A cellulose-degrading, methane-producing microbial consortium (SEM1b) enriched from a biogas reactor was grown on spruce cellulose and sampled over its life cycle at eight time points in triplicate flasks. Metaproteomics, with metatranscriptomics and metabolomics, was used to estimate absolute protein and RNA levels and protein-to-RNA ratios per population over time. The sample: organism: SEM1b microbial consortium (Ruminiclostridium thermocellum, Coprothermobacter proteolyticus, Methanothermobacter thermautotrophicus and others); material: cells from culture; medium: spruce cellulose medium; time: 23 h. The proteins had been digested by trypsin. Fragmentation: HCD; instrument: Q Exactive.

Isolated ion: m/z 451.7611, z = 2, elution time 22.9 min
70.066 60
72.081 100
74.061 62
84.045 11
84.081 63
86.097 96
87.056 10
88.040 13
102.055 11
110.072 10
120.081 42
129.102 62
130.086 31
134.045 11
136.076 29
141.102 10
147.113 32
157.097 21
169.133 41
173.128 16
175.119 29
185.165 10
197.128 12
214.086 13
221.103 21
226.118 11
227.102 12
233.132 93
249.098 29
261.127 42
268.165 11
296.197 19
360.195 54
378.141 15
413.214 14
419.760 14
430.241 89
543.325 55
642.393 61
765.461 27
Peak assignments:
ion	m/z
y1	175.119
y4	430.241
y5	543.325
y6	642.393
b2	261.127
b3	360.195
y4-NH3	413.214
b2-CH4SO	197.128
b3-CH4SO	296.197
a2	233.132
parent-CH4SO²⁺	419.760
imm P	70.066
imm V	72.081
imm L/I	86.097
Assignment: M[Oxidation]LVIPASR, probability 99%
Modifications: oxidation on M1
Molecular formula: C39H71N11O11S
Theoretical neutral mass: 901.5055 Da
Bond coverage: 4 of 7
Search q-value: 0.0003
From protein: Probable 3-isopropylmalate dehydratase large subunit (leuC, O27439)
Protein's organism: Methanothermobacter thermautotrophicus
Residues the ladder does not order: M1-L2, P5-S7